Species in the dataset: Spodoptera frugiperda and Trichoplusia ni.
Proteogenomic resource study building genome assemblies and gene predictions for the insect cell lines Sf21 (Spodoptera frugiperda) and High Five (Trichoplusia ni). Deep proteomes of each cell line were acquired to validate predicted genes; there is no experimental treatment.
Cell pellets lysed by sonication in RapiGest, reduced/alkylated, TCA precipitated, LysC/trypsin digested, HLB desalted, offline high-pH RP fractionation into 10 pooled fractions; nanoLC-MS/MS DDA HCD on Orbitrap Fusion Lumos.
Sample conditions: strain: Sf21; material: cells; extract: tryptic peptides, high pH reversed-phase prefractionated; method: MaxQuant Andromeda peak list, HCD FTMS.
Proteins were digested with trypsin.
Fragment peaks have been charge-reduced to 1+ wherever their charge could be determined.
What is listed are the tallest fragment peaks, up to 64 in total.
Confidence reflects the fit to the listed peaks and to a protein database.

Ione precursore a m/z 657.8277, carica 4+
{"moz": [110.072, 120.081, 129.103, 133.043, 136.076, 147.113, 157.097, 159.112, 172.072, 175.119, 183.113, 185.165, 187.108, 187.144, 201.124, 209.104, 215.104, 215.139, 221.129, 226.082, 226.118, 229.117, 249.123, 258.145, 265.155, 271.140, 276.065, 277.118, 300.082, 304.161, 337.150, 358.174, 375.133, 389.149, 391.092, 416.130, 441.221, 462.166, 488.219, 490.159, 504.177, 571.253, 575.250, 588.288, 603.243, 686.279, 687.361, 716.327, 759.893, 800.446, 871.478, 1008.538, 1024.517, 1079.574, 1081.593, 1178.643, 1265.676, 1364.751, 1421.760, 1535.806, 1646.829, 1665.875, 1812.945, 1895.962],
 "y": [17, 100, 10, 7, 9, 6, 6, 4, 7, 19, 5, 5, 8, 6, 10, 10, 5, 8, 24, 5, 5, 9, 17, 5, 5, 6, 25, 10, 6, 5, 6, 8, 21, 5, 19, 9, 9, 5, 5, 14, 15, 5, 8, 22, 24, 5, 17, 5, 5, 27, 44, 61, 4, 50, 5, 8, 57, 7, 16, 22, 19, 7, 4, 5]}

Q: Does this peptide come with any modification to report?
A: Yes - carbamidomethylation on C3.

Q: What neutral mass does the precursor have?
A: A neutral mass of 2627.282 Da follows from (m/z − 1.00728) × 4.

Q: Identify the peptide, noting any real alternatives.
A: LDC[+57.0215]DVITFENGVSVAHALVFHER [99%]

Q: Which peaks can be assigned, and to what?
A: 120.081: F immonium, 1008.538: y8, 1265.676: y11, 1079.574: y9, 871.478: y7, 800.446: y6, 276.065: int(DC[+57.0215]), 603.243: b5, 221.129: int(TF-CO), 588.288: y4, 1535.806: y14, 375.133: int(C[+57.0215]DV), 391.092: int(DC[+57.0215]D), 1646.829: y15-H2O, 175.119: y1, 687.361: y5, 110.072: H immonium, 249.123: int(TF), 1421.760: y13, 504.177: b4, 490.159: int(DC[+57.0215]DV), 277.118: int(FE), 201.124: a2, 209.104: int(AH), 129.103: int(GV-CO), 441.221: y3, 229.117: b2, 1178.643: y10, 187.108: int(VS), 575.250: a5, 358.174: int(NGVS), 215.139: int(IT), 1364.751: y12, 133.043: C(cam) immonium, 172.072: int(NG), 187.144: int(IT-CO), 271.140: int(NGV), 157.097: int(GV), 258.145: int(SVA), 389.149: b3, 716.327: b6, 488.219: int(C[+57.0215]DVI), 759.893: y14-NH3^2, 215.104: int(DV), 304.161: y2, 159.112: int(VS-CO)

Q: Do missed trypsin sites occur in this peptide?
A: None were missed.